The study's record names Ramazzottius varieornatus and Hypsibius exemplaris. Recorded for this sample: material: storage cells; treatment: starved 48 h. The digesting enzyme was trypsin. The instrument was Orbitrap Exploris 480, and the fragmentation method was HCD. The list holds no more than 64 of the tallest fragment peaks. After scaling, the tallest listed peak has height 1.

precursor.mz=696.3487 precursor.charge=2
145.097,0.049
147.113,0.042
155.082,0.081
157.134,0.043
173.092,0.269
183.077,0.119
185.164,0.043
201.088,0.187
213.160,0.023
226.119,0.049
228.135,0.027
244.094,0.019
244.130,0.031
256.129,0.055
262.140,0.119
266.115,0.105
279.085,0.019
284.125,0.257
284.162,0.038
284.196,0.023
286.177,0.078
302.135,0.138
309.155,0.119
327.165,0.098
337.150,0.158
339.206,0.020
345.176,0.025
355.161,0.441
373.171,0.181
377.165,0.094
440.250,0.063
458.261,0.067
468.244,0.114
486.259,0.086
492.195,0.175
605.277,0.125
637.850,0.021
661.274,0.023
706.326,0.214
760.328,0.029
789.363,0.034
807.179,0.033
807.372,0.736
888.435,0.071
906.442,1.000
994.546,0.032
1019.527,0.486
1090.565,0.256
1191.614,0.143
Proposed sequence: EATAIVTTIDDDK, 99%
PTMs: none
Formula: C58H98N14O25
Calculated mass: 1390.6828 Da
Precursor mass error: +0.1 ppm
Explained intensity: 84%
Backbone bonds with an ion: 11 of 12
Cleavage: one end was not made by the enzyme
Residues the ladder does not order: E1-A2
Marked peaks:
y1+: 147.113
a2+: 173.092
b2-H2O+: 183.077
int. IV-CO: 185.164
b2+: 201.088
int. IV: 213.160
y2-H2O+: 244.130
y2+: 262.140
b3-H2O+: 284.125
int. AIV: 284.196
int. TAI: 286.177
b3+: 302.135
a4+: 345.176
b4-H2O+: 355.161
b4+: 373.171
y3+: 377.165
a5+: 458.261
b5-H2O+: 468.244
b5+: 486.259
y4+: 492.195
y5+: 605.277
y6+: 706.326
y7-H2O+: 789.363
y7+: 807.372
y8-H2O+: 888.435
y8+: 906.442
y9+: 1019.527
y10+: 1090.565
y11+: 1191.614